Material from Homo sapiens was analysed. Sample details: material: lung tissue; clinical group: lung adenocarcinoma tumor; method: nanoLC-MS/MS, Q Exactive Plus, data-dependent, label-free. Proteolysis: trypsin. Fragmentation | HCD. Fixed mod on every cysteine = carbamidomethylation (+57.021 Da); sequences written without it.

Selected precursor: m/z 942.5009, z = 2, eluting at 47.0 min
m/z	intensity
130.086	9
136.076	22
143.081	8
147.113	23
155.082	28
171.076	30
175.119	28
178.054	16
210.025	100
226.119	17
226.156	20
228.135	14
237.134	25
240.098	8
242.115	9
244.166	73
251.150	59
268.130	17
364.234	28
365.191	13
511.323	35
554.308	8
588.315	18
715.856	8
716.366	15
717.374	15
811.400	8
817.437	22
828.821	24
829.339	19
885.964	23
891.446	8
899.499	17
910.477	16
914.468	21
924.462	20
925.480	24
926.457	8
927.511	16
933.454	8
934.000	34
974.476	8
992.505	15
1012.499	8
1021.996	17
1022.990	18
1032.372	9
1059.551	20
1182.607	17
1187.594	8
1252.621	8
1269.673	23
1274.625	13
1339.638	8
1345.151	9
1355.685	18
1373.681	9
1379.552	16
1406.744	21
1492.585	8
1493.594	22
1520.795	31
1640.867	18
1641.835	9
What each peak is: 130.086 (y1-NH3+); 147.113 (y1+); 226.156 (y2-H2O+); 244.166 (y2+); 251.150 (b2+); 364.234 (b3+); 511.323 (y5+); 715.856 (b13++); 817.437 (y15++); 885.964 (y16++); 910.477 (y9-NH3+); 927.511 (y9+); 934.000 (p-NH3++); 1187.594 (b10+); 1252.621 (y12-NH3+); 1269.673 (y12+); 1274.625 (b11+); 1355.685 (b12-H2O+); 1373.681 (b12+); 1406.744 (y13+); 1520.795 (y14+); 1640.867 (b15+)
First choice: LHINHN[Deamidated]NLTESVGPLPK, 0.65 or LHINHNN[Deamidated]LTESVGPLPK, 0.35